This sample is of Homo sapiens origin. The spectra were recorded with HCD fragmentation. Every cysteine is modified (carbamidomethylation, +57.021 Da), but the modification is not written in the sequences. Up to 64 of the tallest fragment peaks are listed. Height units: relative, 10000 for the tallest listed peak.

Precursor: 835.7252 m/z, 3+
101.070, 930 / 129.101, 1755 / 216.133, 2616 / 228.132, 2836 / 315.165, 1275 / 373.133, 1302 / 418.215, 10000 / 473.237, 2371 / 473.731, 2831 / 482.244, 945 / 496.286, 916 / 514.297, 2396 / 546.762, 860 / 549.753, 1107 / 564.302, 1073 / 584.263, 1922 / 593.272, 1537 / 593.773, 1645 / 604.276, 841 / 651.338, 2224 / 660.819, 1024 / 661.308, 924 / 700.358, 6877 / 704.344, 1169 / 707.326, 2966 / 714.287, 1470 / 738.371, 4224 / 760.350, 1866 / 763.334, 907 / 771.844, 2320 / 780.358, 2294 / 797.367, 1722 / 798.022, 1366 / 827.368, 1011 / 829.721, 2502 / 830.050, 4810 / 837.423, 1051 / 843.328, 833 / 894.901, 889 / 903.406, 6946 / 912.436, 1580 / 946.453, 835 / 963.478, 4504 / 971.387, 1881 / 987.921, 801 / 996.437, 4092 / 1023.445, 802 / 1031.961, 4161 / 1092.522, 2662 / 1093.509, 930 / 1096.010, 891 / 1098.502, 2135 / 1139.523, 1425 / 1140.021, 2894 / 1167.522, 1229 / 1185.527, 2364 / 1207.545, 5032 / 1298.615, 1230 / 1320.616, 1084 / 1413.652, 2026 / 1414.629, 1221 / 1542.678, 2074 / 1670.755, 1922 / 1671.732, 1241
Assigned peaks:
m/z 564.30: y5+
m/z 651.34: y6+
m/z 738.37: y7+
m/z 418.22: y8++
m/z 963.48: y9+
m/z 482.24: y9++
m/z 1092.52: y10+
m/z 546.76: y10++
m/z 1207.55: y11+
m/z 604.28: y11++
m/z 1320.62: y12+
m/z 660.82: y12++
m/z 704.34: y13++
m/z 797.37: y15++
m/z 903.41: y17++
m/z 996.44: y19++
m/z 1031.96: y20++
m/z 1096.01: y21++
m/z 1139.52: y22++
m/z 228.13: b2+
m/z 315.17: b3+
m/z 514.30: b5+
m/z 700.36: b7+
m/z 912.44: b9+
m/z 1098.50: b11+
m/z 549.75: b11++
m/z 1185.53: b12+
m/z 593.27: b12++
m/z 1298.62: b13+
m/z 1413.65: b14+
m/z 707.33: b14++
m/z 1542.68: b15+
m/z 771.84: b15++
m/z 1670.76: b16+
m/z 946.45: y9-NH3+
m/z 473.24: y9-H2O++
m/z 473.73: y9-NH3++
m/z 760.35: y14-NH3++
m/z 894.90: y17-NH3++
m/z 987.92: y19-NH3++
m/z 1023.45: y20-NH3++
m/z 496.29: b5-H2O+
m/z 1167.52: b12-H2O+
m/z 584.26: b12-H2O++
m/z 763.33: b15-NH3++
m/z 827.37: b16-NH3++
m/z 829.72: p-H2O+++
m/z 830.05: p-NH3+++
m/z 216.13: SK internal
m/z 373.13: DEQ internal
m/z 101.07: imm(Q)
m/z 593.77: b12++ M+1
m/z 1140.02: y22++ M+1
Candidate: LNSKAGEPDGESLDEQPSSSSSKR
Confidence in the match: confident
Formula: C100H165N31O44
Monoisotopic mass: 2504.1627 Da
Precursor error: -3.5 ppm
Taxon: Homo sapiens
Observed mass: 2504.154 Da